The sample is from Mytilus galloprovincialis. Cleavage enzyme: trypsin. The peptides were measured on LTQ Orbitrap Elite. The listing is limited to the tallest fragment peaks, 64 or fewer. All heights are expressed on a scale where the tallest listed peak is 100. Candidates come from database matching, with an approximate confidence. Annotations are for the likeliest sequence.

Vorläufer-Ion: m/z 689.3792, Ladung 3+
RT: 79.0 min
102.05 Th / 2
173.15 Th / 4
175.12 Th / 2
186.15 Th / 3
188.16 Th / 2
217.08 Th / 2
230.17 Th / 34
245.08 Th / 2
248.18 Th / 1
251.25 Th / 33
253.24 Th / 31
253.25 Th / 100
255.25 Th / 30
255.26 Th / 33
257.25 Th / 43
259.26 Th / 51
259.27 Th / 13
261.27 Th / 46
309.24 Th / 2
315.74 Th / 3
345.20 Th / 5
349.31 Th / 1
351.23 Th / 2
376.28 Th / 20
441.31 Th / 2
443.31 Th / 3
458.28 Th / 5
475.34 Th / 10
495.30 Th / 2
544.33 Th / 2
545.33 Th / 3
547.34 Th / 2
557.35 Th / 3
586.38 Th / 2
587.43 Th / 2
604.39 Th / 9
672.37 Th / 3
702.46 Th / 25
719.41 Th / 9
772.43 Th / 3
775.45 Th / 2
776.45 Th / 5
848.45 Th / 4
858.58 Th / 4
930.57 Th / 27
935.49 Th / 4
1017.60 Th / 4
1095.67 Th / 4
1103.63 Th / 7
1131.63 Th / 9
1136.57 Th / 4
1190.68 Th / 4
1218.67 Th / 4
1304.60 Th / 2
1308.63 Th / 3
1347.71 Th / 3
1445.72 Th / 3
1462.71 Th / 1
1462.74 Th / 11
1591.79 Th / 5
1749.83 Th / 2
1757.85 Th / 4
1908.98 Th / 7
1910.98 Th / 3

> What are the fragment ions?
ion	m/z
y1	376.28
y2	475.34
y3	604.39
y4	719.41
y5	848.45
y6	935.49
y8	1136.57
b1	587.43
b2	702.46
b4	930.57
b5	1017.60
b7	1218.67
b8	1347.71
b9	1462.74
b10	1591.79
y3-H2O	586.38
b9-NH3	1445.72
a7	1190.68
immonium E	102.05
tag ion	230.17

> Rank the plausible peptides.
[TMT6plex]-K[TMT6plex]DIDSNSEDEVK[TMT6plex]
Assignment confidence: 0.99
Also possible: none

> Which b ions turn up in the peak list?
b1, b2, b4, b5, b7, b8, b9 and b10.

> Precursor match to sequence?
The expected m/z is 689.3789, making the error +0.5 ppm.

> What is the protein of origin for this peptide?
26S proteasome regulatory subunit N6 (MGAL_10B067305, A0A8B6CCJ8), residues 29 to 40.